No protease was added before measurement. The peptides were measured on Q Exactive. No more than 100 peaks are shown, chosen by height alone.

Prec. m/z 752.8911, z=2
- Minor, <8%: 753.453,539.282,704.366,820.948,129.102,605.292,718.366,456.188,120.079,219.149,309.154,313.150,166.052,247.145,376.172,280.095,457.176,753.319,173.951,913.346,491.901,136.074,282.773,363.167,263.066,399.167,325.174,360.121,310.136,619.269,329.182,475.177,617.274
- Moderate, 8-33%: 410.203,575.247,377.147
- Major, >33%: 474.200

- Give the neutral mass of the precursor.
  M = (m/z − 1.00728) × 2 = 1503.768 Da.

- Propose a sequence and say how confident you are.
  VFSQIEILTPPNM(+15.99)
ID confidence: 99%

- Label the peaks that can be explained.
    120.079 imm F
  166.052 y1
  219.149 a2
  247.145 b2
  263.066 y2-NH3
  280.095 y2
  309.154 internal PPN
  313.150 y3-CH4SO
  329.182 internal SQI
  360.121 y3-NH3
  363.167 internal FSQ
  377.147 y3
  410.203 y4-CH4SO
  456.188 y4-H2O
  457.176 y4-NH3
  474.200 y4
  575.247 y5
  704.366 b6

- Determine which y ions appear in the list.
  y1, y2, y3, y4 and y5.

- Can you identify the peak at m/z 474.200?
  m/z 474.200 = y4; the last 4 residues (PPNM), charge 1+.